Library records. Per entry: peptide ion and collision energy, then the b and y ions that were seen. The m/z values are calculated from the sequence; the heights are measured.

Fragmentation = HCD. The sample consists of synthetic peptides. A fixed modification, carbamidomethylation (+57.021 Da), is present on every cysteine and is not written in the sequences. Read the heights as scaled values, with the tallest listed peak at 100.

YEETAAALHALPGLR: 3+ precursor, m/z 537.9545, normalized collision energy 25
Masse 175.119 Int. 7 <y1>; Masse 293.113 Int. 36 <b2>; Masse 382.232 Int. 8 <y7^2+>; Masse 422.156 Int. 5 <b3>; Masse 442.277 Int. 12 <y4>; Masse 509.811 Int. 14 <y10^2+>;
Masse 545.330 Int. 17 <y11^2+>; Masse 595.854 Int. 30 <y12^2+>; Masse 626.398 Int. 8 <y6>; Masse 660.375 Int. 100 <y13^2+>; Masse 724.896 Int. 30 <y14^2+>; Masse 763.457 Int. 6 <y7>

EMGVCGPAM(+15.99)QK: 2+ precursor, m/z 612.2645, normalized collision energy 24
Masse 147.113 Int. 4 <y1>; Masse 261.090 Int. 11 <b2>; Masse 275.171 Int. 6 <y2>; Masse 295.652 Int. 1 <y5^2+>; Masse 318.112 Int. 13 <b3>; Masse 404.178 Int. 29 <y7^2+>;
Masse 417.180 Int. 12 <b4>; Masse 422.207 Int. 8 <y3>; Masse 453.712 Int. 5 <y8^2+>; Masse 482.223 Int. 13 <y9^2+>; Masse 493.244 Int. 1 <y4>; Masse 547.743 Int. 6 <y10^2+>;
Masse 577.211 Int. 5 <b5>; Masse 590.297 Int. 22 <y5>; Masse 634.232 Int. 2 <b6>; Masse 647.318 Int. 70 <y6>; Masse 802.322 Int. 1 <b8>; Masse 807.349 Int. 100 <y7>;
Masse 906.417 Int. 5 <y8>; Masse 949.358 Int. 2 <b9>; Masse 963.439 Int. 28 <y9>; Masse 1077.416 Int. 1 <b10>

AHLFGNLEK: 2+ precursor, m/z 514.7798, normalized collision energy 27
Masse 147.113 Int. 11 <y1>; Masse 209.103 Int. 100 <b2>; Masse 276.155 Int. 5 <y2>; Masse 322.187 Int. 36 <b3>; Masse 377.206 Int. 1 <b7^2+>; Masse 389.239 Int. 3 <y3>;
Masse 469.256 Int. 4 <b4>; Masse 479.261 Int. 46 <y8^2+>; Masse 503.282 Int. 2 <y4>; Masse 526.277 Int. 1 <b5>; Masse 560.304 Int. 12 <y5>; Masse 640.320 Int. 6 <b6>;
Masse 707.372 Int. 50 <y6>; Masse 753.404 Int. 8 <b7>; Masse 820.456 Int. 95 <y7>; Masse 882.447 Int. 8 <b8>; Masse 957.515 Int. 1 <y8>

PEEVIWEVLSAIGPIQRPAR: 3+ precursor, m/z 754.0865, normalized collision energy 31
Masse 175.119 Int. 4 <y1>; Masse 227.103 Int. 27 <b2>; Masse 343.209 Int. 3 <y3>; Masse 356.145 Int. 32 <b3>; Masse 447.767 Int. 5 <y8^2+>; Masse 455.214 Int. 46 <b4>;
Masse 568.298 Int. 20 <b5>; Masse 583.344 Int. 9 <y11^2+>; Masse 639.886 Int. 13 <y12^2+>; Masse 689.420 Int. 22 <y13^2+>; Masse 753.941 Int. 59 <y14^2+>; Masse 846.981 Int. 100 <y15^2+>;
Masse 903.523 Int. 79 <y16^2+>; Masse 953.057 Int. 27 <y17^2+>; Masse 1017.578 Int. 97 <y18^2+>; Masse 1082.100 Int. 26 <y19^2+>

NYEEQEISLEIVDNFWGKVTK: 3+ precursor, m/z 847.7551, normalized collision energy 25
Masse 147.113 Int. 1 <y1>; Masse 248.160 Int. 3 <y2>; Masse 278.114 Int. 36 <b2>; Masse 347.229 Int. 2 <y3>; Masse 407.156 Int. 18 <b3>; Masse 490.272 Int. 1 <y8^2+>;
Masse 532.345 Int. 2 <y5>; Masse 536.199 Int. 6 <b4>; Masse 547.785 Int. 1 <y9^2+>; Masse 597.319 Int. 1 <y10^2+>; Masse 653.861 Int. 1 <y11^2+>; Masse 664.257 Int. 2 <b5>;
Masse 718.383 Int. 3 <y12^2+>; Masse 774.925 Int. 3 <y13^2+>; Masse 793.300 Int. 3 <b6>; Masse 818.441 Int. 22 <y14^2+>; Masse 865.493 Int. 1 <y7>; Masse 874.983 Int. 19 <y15^2+>;
Masse 906.384 Int. 1 <b7>; Masse 939.504 Int. 25 <y16^2+>; Masse 979.536 Int. 5 <y8>; Masse 1003.533 Int. 31 <y17^2+>; Masse 1068.055 Int. 49 <y18^2+>; Masse 1094.563 Int. 5 <y9>;
Masse 1132.576 Int. 100 <y19^2+>; Masse 1193.631 Int. 5 <y10>; Masse 1214.108 Int. 3 <y20^2+>; Masse 1306.715 Int. 2 <y11>; Masse 1435.758 Int. 2 <y12>; Masse 1635.874 Int. 3 <y14>

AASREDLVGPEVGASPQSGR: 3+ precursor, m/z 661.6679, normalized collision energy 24
Masse 175.119 Int. 1 <y1>; Masse 224.119 Int. 1 <y4^2+>; Masse 232.140 Int. 1 <y2>; Masse 272.646 Int. 11 <y5^2+>; Masse 315.646 Int. 1 <b6^2+>; Masse 316.162 Int. 6 <y6^2+>;
Masse 319.172 Int. 3 <y3>; Masse 351.680 Int. 1 <y7^2+>; Masse 372.188 Int. 2 <b7^2+>; Masse 380.191 Int. 1 <y8^2+>; Masse 386.215 Int. 1 <b4>; Masse 421.722 Int. 1 <b8^2+>;
Masse 429.725 Int. 8 <y9^2+>; Masse 447.231 Int. 2 <y4>; Masse 450.233 Int. 3 <b9^2+>; Masse 494.246 Int. 1 <y10^2+>; Masse 498.759 Int. 5 <b10^2+>; Masse 515.257 Int. 1 <b5>;
Masse 542.773 Int. 33 <y11^2+>; Masse 544.284 Int. 43 <y5>; Masse 563.280 Int. 39 <b11^2+>; Masse 571.283 Int. 24 <y12^2+>; Masse 612.815 Int. 17 <b12^2+>; Masse 620.818 Int. 2 <y13^2+>;
Masse 630.284 Int. 5 <b6>; Masse 631.316 Int. 36 <y6>; Masse 641.325 Int. 16 <b13^2+>; Masse 676.844 Int. 6 <b14^2+>; Masse 702.353 Int. 26 <y7>; Masse 720.360 Int. 4 <b15^2+>;
Masse 743.368 Int. 15 <b7>; Masse 759.374 Int. 100 <y8>; Masse 842.437 Int. 64 <b8>; Masse 858.443 Int. 18 <y9>; Masse 899.458 Int. 36 <b9>; Masse 987.485 Int. 4 <y10>;
Masse 1084.538 Int. 2 <y11>; Masse 1125.553 Int. 19 <b11>; Masse 1141.560 Int. 3 <y12>; Masse 1224.622 Int. 2 <b12>; Masse 1281.643 Int. 1 <b13>; Masse 1352.680 Int. 1 <b14>;
Masse 1439.713 Int. 1 <b15>

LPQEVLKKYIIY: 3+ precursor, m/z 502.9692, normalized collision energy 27
Masse 182.081 Int. 17 <y1>; Masse 211.144 Int. 3 <b2>; Masse 295.165 Int. 6 <y2>; Masse 339.203 Int. 1 <b3>; Masse 414.255 Int. 1 <y6^2+>; Masse 468.245 Int. 2 <b4>;
Masse 468.797 Int. 1 <b8^2+>; Masse 520.331 Int. 1 <y8^2+>; Masse 550.329 Int. 12 <b9^2+>; Masse 567.314 Int. 4 <b5>; Masse 571.313 Int. 1 <y4>; Masse 584.852 Int. 2 <y9^2+>;
Masse 606.871 Int. 35 <b10^2+>; Masse 648.882 Int. 13 <y10^2+>; Masse 663.413 Int. 9 <b11^2+>; Masse 680.398 Int. 2 <b6>; Masse 697.408 Int. 100 <y11^2+>; Masse 699.408 Int. 2 <y5>;
Masse 808.493 Int. 1 <b7>; Masse 827.503 Int. 2 <y6>; Masse 940.587 Int. 1 <y7>; Masse 1039.655 Int. 1 <y8>; Masse 1099.651 Int. 3 <b9>; Masse 1168.698 Int. 2 <y9>;
Masse 1212.735 Int. 1 <b10>

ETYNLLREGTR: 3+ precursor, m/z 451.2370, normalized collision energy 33
Masse 175.119 Int. 38 <y1>; Masse 231.098 Int. 3 <b2>; Masse 309.670 Int. 14 <y5^2+>; Masse 333.188 Int. 8 <y3>; Masse 366.212 Int. 41 <y6^2+>; Masse 422.754 Int. 54 <y7^2+>;
Masse 462.231 Int. 13 <y4>; Masse 479.775 Int. 100 <y8^2+>; Masse 561.307 Int. 94 <y9^2+>; Masse 611.831 Int. 18 <y10^2+>

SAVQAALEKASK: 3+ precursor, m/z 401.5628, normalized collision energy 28
Masse 147.113 Int. 12 <y1>; Masse 159.076 Int. 79 <b2>; Masse 234.145 Int. 12 <y2>; Masse 258.145 Int. 12 <b3>; Masse 281.663 Int. 1 <y5^2+>; Masse 305.182 Int. 14 <y3>;
Masse 338.205 Int. 12 <y6^2+>; Masse 373.724 Int. 18 <y7^2+>; Masse 386.203 Int. 2 <b4>; Masse 409.243 Int. 51 <y8^2+>; Masse 433.277 Int. 20 <y4>; Masse 457.241 Int. 4 <b5>;
Masse 473.272 Int. 52 <y9^2+>; Masse 522.806 Int. 75 <y10^2+>; Masse 528.278 Int. 2 <b6>; Masse 558.325 Int. 13 <y11^2+>; Masse 562.320 Int. 30 <y5>; Masse 675.404 Int. 37 <y6>;
Masse 746.441 Int. 49 <y7>; Masse 817.478 Int. 100 <y8>; Masse 898.499 Int. 1 <b9>; Masse 945.536 Int. 9 <y9>

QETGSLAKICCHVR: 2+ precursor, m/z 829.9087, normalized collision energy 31
Masse 175.119 Int. 47 <y1>; Masse 258.108 Int. 17 <b2>; Masse 522.266 Int. 9 <y8^2+>; Masse 622.324 Int. 11 <y10^2+>; Masse 650.834 Int. 14 <y11^2+>; Masse 701.358 Int. 99 <y12^2+>;
Masse 731.308 Int. 77 <y5>; Masse 765.879 Int. 16 <y13^2+>; Masse 844.392 Int. 100 <y6>; Masse 972.487 Int. 86 <y7>; Masse 1043.524 Int. 85 <y8>; Masse 1156.608 Int. 30 <y9>;
Masse 1243.640 Int. 17 <y10>; Masse 1300.661 Int. 39 <y11>; Masse 1401.709 Int. 43 <y12>

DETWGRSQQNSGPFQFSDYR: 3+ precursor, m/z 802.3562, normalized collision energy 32
Masse 175.119 Int. 29 <y1>; Masse 245.077 Int. 49 <b2>; Masse 338.182 Int. 100 <y2>; Masse 346.124 Int. 11 <b3>; Masse 453.209 Int. 7 <y3>; Masse 530.248 Int. 19 <y8^2+>;
Masse 540.241 Int. 25 <y4>; Masse 602.275 Int. 6 <y10^2+>; Masse 687.310 Int. 50 <y5>; Masse 745.326 Int. 10 <b6>; Masse 815.368 Int. 35 <y6>; Masse 908.922 Int. 6 <y15^2+>;
Masse 937.432 Int. 21 <y16^2+>; Masse 960.417 Int. 11 <b8>; Masse 962.437 Int. 14 <y7>; Masse 1030.472 Int. 21 <y17^2+>; Masse 1059.489 Int. 42 <y8>; Masse 1080.996 Int. 11 <y18^2+>;
Masse 1088.476 Int. 8 <b9>; Masse 1116.511 Int. 28 <y9>; Masse 1203.543 Int. 21 <y10>; Masse 1289.551 Int. 9 <b11>; Masse 1317.586 Int. 11 <y11>; Masse 1346.572 Int. 11 <b12>

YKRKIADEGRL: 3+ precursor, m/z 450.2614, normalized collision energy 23
Masse 132.102 Int. 1 <y1>; Masse 288.684 Int. 15 <b4^2+>; Masse 295.151 Int. 3 <y5^2+>; Masse 330.669 Int. 5 <y6^2+>; Masse 345.224 Int. 100 <y3>; Masse 345.227 Int. 100 <b5^2+>;
Masse 380.745 Int. 80 <b6^2+>; Masse 387.211 Int. 4 <y7^2+>; Masse 438.259 Int. 83 <b7^2+>; Masse 451.259 Int. 11 <y8^2+>; Masse 474.267 Int. 64 <y4>; Masse 502.780 Int. 25 <b8^2+>;
Masse 529.309 Int. 42 <y9^2+>; Masse 576.362 Int. 13 <b4>; Masse 589.294 Int. 58 <y5>; Masse 593.357 Int. 36 <y10^2+>; Masse 660.331 Int. 52 <y6>; Masse 689.446 Int. 7 <b5>;
Masse 773.415 Int. 5 <y7>

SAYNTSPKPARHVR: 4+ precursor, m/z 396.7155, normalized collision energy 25
Masse 159.076 Int. 21 <b2>; Masse 175.119 Int. 3 <y1>; Masse 320.867 Int. 2 <y8^3+>; Masse 322.140 Int. 1 <b3>; Masse 349.877 Int. 4 <y9^3+>; Masse 368.222 Int. 7 <y6^2+>;
Masse 383.560 Int. 6 <y10^3+>; Masse 411.246 Int. 1 <y3>; Masse 421.574 Int. 25 <y11^3+>; Masse 432.270 Int. 1 <y7^2+>; Masse 436.183 Int. 1 <b4>; Masse 470.581 Int. 17 <b13^3+>;
Masse 475.928 Int. 100 <y12^3+>; Masse 480.796 Int. 47 <y8^2+>; Masse 499.608 Int. 17 <y13^3+>; Masse 524.312 Int. 32 <y9^2+>; Masse 537.230 Int. 1 <b5>; Masse 574.836 Int. 67 <y10^2+>;
Masse 631.857 Int. 52 <y11^2+>; Masse 705.368 Int. 1 <b13^2+>; Masse 713.389 Int. 1 <y12^2+>; Masse 735.437 Int. 1 <y6>

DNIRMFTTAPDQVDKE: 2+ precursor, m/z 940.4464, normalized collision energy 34
Masse 148.060 Int. 20 <y1>; Masse 230.077 Int. 45 <b2>; Masse 276.155 Int. 100 <y2>; Masse 343.161 Int. 23 <b3>; Masse 391.182 Int. 57 <y3>; Masse 490.251 Int. 15 <y4>;
Masse 499.262 Int. 42 <b4>; Masse 525.755 Int. 5 <b9^2+>; Masse 618.309 Int. 7 <y5>; Masse 630.303 Int. 13 <b5>; Masse 777.371 Int. 24 <b6>; Masse 830.389 Int. 21 <y7>;
Masse 878.419 Int. 21 <b7>; Masse 901.426 Int. 8 <y8>